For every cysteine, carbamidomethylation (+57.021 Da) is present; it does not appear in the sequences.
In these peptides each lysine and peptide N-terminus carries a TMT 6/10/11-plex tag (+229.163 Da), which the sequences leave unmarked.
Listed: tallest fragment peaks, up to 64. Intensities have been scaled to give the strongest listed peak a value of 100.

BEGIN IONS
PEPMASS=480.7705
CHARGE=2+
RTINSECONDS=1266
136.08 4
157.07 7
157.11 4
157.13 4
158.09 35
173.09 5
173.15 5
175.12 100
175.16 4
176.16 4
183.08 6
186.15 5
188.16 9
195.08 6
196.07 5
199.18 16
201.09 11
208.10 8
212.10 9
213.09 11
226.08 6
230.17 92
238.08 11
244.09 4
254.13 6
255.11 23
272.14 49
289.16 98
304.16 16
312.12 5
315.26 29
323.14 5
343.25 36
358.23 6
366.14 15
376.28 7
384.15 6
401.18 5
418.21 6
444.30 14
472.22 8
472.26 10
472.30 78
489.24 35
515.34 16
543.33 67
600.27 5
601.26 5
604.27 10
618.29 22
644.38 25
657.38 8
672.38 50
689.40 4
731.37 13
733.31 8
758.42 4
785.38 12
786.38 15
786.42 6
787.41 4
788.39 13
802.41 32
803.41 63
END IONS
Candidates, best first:
1) LEGGAER	likely, 75%
Measured neutral mass: 959.526 Da
Ions assigned: 157.11: y1-H2O, 158.09: y1-NH3, 175.12: y1, 226.08: int(EGG-H2O), 230.17: intact tag, 244.09: int(EGG), 304.16: y2, 315.26: a1, 343.25: b1, 444.30: a2, 472.22: y5-NH3, 472.26: precursor-NH3^2, 472.30: b2, 489.24: y5, 600.27: y6-H2O, 601.26: y6-NH3, 618.29: y6, 657.38: b5, 758.42: a6, 786.42: b6

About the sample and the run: The origin of the sample is Mus musculus. Sample conditions: material: spinal cord, Triton X-100 insoluble fraction; extract: 0.5% Triton X-100 insoluble fraction. For digestion, trypsin was used. These spectra were measured on Orbitrap Fusion Lumos.